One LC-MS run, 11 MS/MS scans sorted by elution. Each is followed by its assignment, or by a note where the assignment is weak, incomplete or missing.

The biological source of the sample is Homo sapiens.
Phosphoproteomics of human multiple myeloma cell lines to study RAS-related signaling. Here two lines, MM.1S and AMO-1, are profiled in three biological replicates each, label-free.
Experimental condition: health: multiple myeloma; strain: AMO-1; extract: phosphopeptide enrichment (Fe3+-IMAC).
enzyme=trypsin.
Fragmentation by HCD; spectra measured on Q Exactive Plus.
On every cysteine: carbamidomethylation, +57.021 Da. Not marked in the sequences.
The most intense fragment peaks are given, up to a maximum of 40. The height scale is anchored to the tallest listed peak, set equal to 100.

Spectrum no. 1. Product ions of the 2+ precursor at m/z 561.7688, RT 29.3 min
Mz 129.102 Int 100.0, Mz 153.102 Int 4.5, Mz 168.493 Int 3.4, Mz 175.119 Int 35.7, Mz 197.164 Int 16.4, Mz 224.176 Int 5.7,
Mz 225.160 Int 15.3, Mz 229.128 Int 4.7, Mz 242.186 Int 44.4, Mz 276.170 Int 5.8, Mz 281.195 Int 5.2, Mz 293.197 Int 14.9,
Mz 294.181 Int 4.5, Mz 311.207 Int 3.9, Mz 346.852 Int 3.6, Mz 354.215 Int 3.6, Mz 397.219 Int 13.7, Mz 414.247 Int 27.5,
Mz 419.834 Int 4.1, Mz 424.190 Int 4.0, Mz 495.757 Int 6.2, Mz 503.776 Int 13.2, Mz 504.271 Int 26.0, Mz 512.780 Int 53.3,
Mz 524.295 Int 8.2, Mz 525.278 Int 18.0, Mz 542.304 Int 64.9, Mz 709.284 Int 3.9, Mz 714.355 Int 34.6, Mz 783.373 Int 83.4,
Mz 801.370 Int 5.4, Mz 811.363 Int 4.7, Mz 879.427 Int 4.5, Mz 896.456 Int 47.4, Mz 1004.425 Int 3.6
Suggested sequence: KLS(ph)GDQPAAR
P(correct): 99%
Measured neutral mass: 1121.523 Da
Fragment matches:
y1+ 175.119
y4+ 414.247
y5+ 542.304
y7+ 714.355
b2+ 242.186
b6+ 709.284
y2-NH3+ 229.128
y4-NH3+ 397.219
y5-NH3+ 525.278
y8-H3PO4+ 783.373
y9-H3PO4+ 896.456
b2-H2O+ 224.176
b2-NH3+ 225.160
b3-H3PO4+ 311.207
precursor-H3PO4++ 512.780

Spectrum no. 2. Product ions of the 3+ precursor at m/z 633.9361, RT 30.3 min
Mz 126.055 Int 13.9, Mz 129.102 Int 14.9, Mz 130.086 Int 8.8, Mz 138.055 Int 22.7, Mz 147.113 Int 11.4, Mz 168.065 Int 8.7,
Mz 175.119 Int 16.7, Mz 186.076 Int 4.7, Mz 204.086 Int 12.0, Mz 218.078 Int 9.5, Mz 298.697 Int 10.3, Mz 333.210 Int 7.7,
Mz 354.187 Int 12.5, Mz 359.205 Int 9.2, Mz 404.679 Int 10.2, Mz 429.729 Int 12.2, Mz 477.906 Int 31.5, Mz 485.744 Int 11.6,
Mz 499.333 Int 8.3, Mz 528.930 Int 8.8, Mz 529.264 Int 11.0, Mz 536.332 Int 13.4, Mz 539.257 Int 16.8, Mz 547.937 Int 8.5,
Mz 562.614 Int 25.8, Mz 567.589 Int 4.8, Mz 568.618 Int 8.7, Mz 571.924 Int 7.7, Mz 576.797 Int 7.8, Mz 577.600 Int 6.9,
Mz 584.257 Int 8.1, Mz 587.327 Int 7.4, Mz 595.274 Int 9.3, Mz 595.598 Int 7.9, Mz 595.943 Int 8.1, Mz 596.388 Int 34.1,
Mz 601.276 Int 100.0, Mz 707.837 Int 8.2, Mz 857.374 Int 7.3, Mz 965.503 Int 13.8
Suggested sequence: T(ph)PSRHSCSGSS(ph)PPRVK
P(correct): 45%
Alternative assignments: TPS(ph)RHSCSGSS(ph)PPRVK [20%]; TPSRHS(ph)CSGSS(ph)PPRVK [15%]
These differ only in where the modification sits.
Measured neutral mass: 1898.786 Da
Fragment matches, assuming the first:
y1+ 147.113
y4+ 499.333
y5+ 596.388
y5++ 298.697
y1-H2O+ 129.102
y1-NH3+ 130.086
y6-H3PO4++ 333.210
b7-H3PO4++ 404.679
precursor-H3PO4+++ 601.276

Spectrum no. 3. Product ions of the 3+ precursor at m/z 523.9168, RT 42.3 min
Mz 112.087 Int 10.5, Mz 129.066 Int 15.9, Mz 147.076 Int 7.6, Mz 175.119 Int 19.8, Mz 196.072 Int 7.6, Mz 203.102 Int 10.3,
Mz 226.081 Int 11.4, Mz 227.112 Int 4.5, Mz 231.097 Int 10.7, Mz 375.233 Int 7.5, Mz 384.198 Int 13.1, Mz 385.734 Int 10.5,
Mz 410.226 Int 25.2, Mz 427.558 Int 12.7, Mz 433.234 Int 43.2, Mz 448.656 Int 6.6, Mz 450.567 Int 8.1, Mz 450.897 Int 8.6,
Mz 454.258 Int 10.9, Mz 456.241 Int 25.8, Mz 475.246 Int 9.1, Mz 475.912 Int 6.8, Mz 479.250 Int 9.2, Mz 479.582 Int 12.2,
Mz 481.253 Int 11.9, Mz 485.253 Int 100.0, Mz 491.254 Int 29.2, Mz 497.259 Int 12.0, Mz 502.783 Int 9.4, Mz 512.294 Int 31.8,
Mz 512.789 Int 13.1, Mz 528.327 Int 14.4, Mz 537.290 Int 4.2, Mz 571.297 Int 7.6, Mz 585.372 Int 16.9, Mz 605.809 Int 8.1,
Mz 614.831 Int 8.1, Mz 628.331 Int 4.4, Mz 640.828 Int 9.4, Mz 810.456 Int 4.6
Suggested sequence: TEGT(ph)PPPPGQPAKGR
P(correct): 85%
Measured neutral mass: 1568.729 Da
Fragment matches:
y1+ 175.119
y5+ 528.327
y8+ 810.456
y9++ 454.258
y10++ 502.783
b2+ 231.097
a2+ 203.102
precursor-H3PO4+++ 491.254
Imm-R-NH3 112.087

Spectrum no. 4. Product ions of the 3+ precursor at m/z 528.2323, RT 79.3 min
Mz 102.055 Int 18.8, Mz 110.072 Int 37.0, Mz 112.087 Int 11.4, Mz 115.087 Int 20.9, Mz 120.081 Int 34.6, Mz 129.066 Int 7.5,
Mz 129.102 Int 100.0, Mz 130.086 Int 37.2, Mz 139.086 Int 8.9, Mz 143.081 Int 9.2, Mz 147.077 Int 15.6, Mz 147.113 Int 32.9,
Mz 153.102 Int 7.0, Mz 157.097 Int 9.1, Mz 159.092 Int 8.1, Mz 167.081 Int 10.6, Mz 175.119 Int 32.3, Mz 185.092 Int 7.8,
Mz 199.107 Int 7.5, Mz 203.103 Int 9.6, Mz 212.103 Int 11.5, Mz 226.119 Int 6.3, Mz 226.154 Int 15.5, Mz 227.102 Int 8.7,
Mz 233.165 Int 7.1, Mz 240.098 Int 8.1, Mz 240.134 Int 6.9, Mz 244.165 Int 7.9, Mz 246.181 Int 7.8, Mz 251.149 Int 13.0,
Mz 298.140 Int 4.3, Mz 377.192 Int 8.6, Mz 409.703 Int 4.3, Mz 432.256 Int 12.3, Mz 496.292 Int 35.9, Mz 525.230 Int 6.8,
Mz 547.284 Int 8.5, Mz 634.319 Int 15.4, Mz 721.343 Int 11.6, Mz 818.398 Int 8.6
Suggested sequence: AAPEASGT(ph)PSSDAVSR
P(correct): 70%
Alternative assignments: AAPEAS(ph)GTPSSDAVSR [30%]
These differ only in where the modification sits.
Measured neutral mass: 1581.675 Da
Fragment matches, assuming the first:
y1+ 175.119
y4+ 432.256
y5+ 547.284
y6+ 634.319
y7+ 721.343
y8+ 818.398
y8++ 409.703
b2+ 143.081
b3+ 240.134
a2+ 115.087
internal APE 298.140
Imm-E 102.055
Imm-R-NH3 112.087

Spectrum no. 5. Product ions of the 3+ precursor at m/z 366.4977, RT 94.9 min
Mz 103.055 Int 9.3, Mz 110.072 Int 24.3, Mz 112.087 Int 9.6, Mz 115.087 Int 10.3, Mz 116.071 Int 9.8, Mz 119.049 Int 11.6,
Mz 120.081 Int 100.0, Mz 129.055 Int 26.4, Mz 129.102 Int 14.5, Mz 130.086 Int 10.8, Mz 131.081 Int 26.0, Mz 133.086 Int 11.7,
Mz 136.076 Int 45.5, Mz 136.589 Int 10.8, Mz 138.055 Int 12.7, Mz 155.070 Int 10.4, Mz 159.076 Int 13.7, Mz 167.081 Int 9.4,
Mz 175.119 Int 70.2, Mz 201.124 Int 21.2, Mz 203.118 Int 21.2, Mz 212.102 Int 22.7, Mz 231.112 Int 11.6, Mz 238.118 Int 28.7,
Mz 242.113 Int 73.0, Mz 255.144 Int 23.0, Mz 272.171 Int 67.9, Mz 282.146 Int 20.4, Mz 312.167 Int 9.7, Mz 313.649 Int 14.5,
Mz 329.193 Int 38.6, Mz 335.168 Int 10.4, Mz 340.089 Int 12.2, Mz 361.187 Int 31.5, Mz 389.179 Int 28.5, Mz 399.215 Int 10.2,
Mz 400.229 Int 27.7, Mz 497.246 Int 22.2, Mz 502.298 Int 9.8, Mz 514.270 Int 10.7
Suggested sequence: SAT(ph)FPNAGPR
P(correct): 80%
Alternative assignments: S(ph)ATFPNAGPR [15%]
These differ only in where the modification sits.
Measured neutral mass: 1096.471 Da
Fragment matches, assuming the first:
y1+ 175.119
y2+ 272.171
y2++ 136.589
y3+ 329.193
y4+ 400.229
y5+ 514.270
b2+ 159.076
b3+ 340.089
y2-NH3+ 255.144
y3-NH3+ 312.167
y5-NH3+ 497.246
b3-H3PO4+ 242.113
b4-H3PO4+ 389.179
a2+ 131.081
internal PN 212.102
Imm-R-NH3 112.087
Imm-F 120.081

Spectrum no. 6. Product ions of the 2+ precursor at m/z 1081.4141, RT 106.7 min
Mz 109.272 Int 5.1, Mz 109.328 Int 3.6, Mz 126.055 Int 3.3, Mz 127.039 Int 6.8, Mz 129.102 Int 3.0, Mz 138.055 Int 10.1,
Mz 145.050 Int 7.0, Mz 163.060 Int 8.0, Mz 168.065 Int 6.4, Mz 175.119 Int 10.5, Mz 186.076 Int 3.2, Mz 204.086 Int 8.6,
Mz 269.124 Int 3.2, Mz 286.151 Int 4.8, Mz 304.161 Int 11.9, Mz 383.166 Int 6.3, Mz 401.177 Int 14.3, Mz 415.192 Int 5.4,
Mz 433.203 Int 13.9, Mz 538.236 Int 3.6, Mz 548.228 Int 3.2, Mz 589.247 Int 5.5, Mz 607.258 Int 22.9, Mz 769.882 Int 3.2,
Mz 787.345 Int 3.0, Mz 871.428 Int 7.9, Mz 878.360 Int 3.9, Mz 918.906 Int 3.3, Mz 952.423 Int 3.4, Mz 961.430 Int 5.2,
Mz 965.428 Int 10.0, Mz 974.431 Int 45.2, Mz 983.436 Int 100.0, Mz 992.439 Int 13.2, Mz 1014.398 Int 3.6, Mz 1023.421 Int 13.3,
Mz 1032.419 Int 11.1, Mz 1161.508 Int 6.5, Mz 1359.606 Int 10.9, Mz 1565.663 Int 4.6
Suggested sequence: ERDHS(ph)PTPSVFNS(ph)DEER
P(correct): 80%
Alternative assignments: ERDHS(ph)PTPS(ph)VFNSDEER [10%]
These differ only in where the modification sits.
Measured neutral mass: 2160.814 Da
Fragment matches, assuming the first:
y1+ 175.119
y2+ 304.161
y3+ 433.203
y4+ 548.228
b2+ 286.151
b3+ 401.177
b4+ 538.236
y3-H2O+ 415.192
y7-H3PO4+ 878.360
y10-H3PO4+ 1161.508
y12-H3PO4+ 1359.606
b2-NH3+ 269.124
b3-H2O+ 383.166
b5-H3PO4+ 607.258
precursor-H3PO4++ 1032.419

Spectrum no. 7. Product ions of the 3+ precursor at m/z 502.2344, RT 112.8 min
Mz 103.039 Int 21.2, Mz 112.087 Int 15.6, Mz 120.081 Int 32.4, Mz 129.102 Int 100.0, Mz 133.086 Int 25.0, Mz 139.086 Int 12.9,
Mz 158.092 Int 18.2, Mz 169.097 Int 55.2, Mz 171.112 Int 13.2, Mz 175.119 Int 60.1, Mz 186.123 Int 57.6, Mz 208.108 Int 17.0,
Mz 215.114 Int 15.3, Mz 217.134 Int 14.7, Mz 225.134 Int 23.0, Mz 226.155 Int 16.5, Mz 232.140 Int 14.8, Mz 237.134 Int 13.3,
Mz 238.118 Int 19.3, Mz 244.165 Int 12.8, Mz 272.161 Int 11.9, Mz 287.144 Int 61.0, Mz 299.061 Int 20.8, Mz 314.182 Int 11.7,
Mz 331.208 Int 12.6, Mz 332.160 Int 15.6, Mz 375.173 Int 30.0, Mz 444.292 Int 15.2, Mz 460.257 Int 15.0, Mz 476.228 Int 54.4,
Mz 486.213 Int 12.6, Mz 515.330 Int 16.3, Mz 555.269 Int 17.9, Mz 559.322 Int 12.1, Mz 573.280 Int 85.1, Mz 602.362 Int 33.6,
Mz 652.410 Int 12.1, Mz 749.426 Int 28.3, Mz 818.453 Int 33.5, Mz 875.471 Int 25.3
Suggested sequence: KPFSVSSTPTMS(ph)R
P(correct): 55%
Alternative assignments: KPFSVSSTPT(ph)MSR [40%]
These differ only in where the modification sits.
Measured neutral mass: 1503.681 Da
Fragment matches, assuming the first:
y1+ 175.119
b2+ 226.155
b4+ 460.257
b5+ 559.322
y1-NH3+ 158.092
y4-H3PO4+ 476.228
y5-H3PO4+ 573.280
y5-H3PO4++ 287.144
internal PFS 332.160
Imm-R-NH3 112.087
Imm-F 120.081

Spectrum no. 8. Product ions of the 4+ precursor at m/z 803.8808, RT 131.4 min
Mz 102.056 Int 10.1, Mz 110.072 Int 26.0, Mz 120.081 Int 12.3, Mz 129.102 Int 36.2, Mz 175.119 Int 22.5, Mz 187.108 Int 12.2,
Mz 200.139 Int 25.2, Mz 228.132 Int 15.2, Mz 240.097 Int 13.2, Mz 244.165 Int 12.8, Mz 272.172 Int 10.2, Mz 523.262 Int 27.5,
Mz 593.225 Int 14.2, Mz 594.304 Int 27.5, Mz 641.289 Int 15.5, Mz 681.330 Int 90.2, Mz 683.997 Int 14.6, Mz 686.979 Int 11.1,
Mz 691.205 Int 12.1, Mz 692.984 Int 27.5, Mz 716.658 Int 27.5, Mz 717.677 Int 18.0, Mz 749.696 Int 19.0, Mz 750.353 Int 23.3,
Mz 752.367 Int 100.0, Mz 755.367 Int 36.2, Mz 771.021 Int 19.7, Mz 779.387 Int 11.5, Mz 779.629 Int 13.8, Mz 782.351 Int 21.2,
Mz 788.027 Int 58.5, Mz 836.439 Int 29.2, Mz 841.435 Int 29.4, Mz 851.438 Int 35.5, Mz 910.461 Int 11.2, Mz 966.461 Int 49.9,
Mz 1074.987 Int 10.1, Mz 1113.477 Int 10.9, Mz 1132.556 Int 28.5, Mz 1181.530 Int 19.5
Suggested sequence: (ac)-AS(ph)GEHSPGSGAARRPLHSAQAVDVASASNFR
P(correct): 55%
Alternative assignments: (ac)-ASGEHS(ph)PGSGAARRPLHSAQAVDVASASNFR [30%]
These differ only in where the modification sits.
Measured neutral mass: 3211.494 Da
Fragment matches, assuming the first:
y1+ 175.119
y4+ 523.262
y5+ 594.304
y6+ 681.330
y7+ 752.367
y8+ 851.438
y9+ 966.461
y25+++ 841.435
b6+ 691.205
b20+++ 692.984
b21+++ 716.658
b23++ 1181.530
b23+++ 788.027
b3-H3PO4+ 240.097
b6-H3PO4+ 593.225
b23-H3PO4++ 1132.556
precursor-H3PO4++++ 779.387
Imm-E 102.056
Imm-H 110.072
Imm-F 120.081

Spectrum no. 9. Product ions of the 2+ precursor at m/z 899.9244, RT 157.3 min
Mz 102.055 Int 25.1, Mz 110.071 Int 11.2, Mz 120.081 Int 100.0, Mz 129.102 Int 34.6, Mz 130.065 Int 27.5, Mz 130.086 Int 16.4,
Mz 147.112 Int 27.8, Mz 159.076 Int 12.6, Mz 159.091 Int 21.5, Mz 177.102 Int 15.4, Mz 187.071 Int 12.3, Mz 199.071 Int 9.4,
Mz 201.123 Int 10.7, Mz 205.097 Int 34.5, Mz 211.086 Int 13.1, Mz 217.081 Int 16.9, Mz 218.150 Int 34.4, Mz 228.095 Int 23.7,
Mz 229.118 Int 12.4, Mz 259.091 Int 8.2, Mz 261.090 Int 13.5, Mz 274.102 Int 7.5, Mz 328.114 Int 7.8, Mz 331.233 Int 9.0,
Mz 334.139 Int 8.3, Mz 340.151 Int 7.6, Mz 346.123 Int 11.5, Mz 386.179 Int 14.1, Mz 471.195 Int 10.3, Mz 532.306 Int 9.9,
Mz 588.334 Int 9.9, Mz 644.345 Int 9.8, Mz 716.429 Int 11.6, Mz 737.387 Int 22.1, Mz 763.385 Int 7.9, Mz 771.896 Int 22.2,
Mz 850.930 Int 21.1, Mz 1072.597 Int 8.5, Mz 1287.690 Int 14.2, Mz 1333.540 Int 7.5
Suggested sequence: SAS(ph)WGSADQLKEQIAK
P(correct): 98%
Measured neutral mass: 1797.834 Da
Fragment matches:
y1+ 147.112
y2+ 218.150
y3+ 331.233
y5+ 588.334
y6+ 716.429
y9+ 1072.597
y12+ 1287.690
y12++ 644.345
y13++ 737.387
b2+ 159.076
y1-H2O+ 129.102
y1-NH3+ 130.086
y2-NH3+ 201.123
y14-H3PO4++ 771.896
b3-H3PO4+ 228.095
b5-H3PO4+ 471.195
precursor-H3PO4++ 850.930
internal AD 187.071
internal SAD 274.102
Imm-E 102.055
Imm-W 159.091

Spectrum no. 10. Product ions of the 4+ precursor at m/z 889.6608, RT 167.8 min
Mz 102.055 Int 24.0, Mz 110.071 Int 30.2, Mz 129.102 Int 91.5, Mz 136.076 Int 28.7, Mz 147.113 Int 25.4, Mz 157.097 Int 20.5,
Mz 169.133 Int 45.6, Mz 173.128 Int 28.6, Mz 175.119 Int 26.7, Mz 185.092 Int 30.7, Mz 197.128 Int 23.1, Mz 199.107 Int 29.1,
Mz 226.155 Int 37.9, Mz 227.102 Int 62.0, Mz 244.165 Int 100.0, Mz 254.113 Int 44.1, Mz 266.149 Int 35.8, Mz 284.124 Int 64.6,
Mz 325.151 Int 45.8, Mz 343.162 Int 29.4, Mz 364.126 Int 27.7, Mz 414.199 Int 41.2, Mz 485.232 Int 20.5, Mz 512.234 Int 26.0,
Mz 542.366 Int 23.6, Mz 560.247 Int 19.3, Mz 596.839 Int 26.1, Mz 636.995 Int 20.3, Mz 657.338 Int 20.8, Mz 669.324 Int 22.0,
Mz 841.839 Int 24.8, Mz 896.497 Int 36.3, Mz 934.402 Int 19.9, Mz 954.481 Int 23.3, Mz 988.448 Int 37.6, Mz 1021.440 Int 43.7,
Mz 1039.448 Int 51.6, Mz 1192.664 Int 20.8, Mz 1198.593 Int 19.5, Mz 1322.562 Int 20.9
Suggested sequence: SLGYHGSSYSPEGVEPVS(ph)PVSS(ph)PSLTHDKGLPK
P(correct): 35%
Alternative assignments: SLGYHGSSYSPEGVEPVS(ph)PVS(ph)SPSLTHDKGLPK [15%]; SLGYHGSSYSPEGVEPVSPVS(ph)S(ph)PSLTHDKGLPK [10%]
These differ only in where the modification sits.
Measured neutral mass: 3554.614 Da
Fragment matches, assuming the first:
y1+ 147.113
y2+ 244.165
y5+ 542.366
y11+ 1192.664
y11++ 596.839
y18+++ 669.324
b10+ 1039.448
b13+ 1322.562
y1-H2O+ 129.102
y2-H2O+ 226.155
y18-H3PO4++ 954.481
b9-H2O+ 934.402
b10-H2O+ 1021.440
a2+ 173.128
internal PEG 284.124
internal PVS(ph) 364.126
internal PEGVE 512.234
internal PVS(ph)PV 560.247
Imm-E 102.055
Imm-H 110.071
Imm-Y 136.076

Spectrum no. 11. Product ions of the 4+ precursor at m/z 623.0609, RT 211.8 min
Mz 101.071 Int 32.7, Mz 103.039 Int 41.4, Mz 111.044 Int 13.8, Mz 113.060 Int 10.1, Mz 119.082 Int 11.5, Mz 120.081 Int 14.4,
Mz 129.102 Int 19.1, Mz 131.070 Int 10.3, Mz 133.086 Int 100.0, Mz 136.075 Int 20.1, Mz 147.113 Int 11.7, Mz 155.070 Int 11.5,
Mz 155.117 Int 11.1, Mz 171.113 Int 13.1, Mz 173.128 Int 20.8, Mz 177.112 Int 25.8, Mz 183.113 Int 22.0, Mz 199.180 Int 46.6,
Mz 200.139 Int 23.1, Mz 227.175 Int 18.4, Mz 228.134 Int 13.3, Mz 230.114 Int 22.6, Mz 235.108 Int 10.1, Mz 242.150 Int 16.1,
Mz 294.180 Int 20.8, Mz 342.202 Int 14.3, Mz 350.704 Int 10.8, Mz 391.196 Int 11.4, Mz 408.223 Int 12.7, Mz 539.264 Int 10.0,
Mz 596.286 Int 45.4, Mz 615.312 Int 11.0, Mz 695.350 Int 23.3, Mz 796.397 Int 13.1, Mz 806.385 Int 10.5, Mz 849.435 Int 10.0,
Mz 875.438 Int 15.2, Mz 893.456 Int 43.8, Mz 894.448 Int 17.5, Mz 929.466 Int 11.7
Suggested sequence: LLDFGS(ph)LSNLQVTQPTVGMNFK
P(correct): 50%
Alternative assignments: LLDFGSLS(ph)NLQVTQPTVGMNFK [35%]; LLDFGSLSNLQVT(ph)QPTVGMNFK [15%]
These differ only in where the modification sits.
Measured neutral mass: 2488.214 Da
Fragment matches, assuming the first:
y1+ 147.113
y2+ 294.180
y3+ 408.223
y4+ 539.264
y5+ 596.286
y6+ 695.350
y7+ 796.397
y8+ 893.456
b2+ 227.175
b3+ 342.202
y1-H2O+ 129.102
y3-NH3+ 391.196
y8-H2O+ 875.438
b6-H3PO4+ 615.312
b9-H3PO4+ 929.466
a2+ 199.180
Imm-Q 101.071
Imm-F 120.081